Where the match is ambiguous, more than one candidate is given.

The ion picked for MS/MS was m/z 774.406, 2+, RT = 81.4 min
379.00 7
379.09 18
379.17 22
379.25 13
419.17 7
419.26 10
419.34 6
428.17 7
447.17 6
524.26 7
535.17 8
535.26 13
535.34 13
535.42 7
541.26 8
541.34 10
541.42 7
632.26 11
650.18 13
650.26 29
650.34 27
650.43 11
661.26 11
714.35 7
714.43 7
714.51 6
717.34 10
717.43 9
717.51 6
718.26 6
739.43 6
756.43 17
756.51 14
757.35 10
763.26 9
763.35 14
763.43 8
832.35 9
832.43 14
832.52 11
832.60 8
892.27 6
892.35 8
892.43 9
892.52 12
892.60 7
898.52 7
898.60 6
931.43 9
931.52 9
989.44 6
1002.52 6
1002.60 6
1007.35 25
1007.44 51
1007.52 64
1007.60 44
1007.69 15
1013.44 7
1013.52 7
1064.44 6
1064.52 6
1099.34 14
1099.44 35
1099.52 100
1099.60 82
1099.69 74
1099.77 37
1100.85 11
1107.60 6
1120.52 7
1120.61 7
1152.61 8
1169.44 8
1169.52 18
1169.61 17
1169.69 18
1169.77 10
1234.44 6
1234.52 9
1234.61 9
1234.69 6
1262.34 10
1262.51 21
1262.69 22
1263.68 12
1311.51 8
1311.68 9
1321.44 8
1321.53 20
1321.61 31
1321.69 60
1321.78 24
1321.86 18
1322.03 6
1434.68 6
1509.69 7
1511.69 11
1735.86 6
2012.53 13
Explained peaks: 379.17 -> y3, 535.34 -> y5, 650.26 -> y6, 763.35 -> y7, 892.52 -> y8, 1007.52 -> y9, 1120.61 -> y10, 1234.52 -> y11, 1321.69 -> y12, 661.26 -> y12++, 1434.68 -> y13, 428.17 -> b4, 541.34 -> b5, 898.52 -> b8, 1013.44 -> b9, 1169.69 -> b11, 632.26 -> y6-H2O, 989.44 -> y9-H2O, 524.26 -> b5-NH3, 1152.61 -> b11-NH3
First choice: IISNIDEIN[Deamidated]GVGFR
Probability correct: 90%
Formula: C68H110N18O23
Calculated mass: 1546.7991 Da
Explained intensity: 21%
Cleavages seen: 10 of 13
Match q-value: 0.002
From protein: Acetate kinase (ackA, Q6MTX5)
Location: 74-87
Observed mass: 1546.797 Da

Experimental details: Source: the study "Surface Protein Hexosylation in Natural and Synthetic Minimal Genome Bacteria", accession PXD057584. The study's record names Mycoplasmoides genitalium G37 and Mycoplasma mycoides subsp. capri str. GM12. Experimental condition: strain: JCVI-Syn3A; material: membrane-enriched cell fraction; genotype: synthetic minimal genome; medium: SP4 medium with 3 mg/mL maltose; time: stationary phase; extract: trypsin/Lys-C digest, C18 cleanup. The enzyme used for digestion was trypsin. Measured on LTQ Orbitrap Velos Pro. Fragment masses are of low resolution, good to about 0.5 m/z.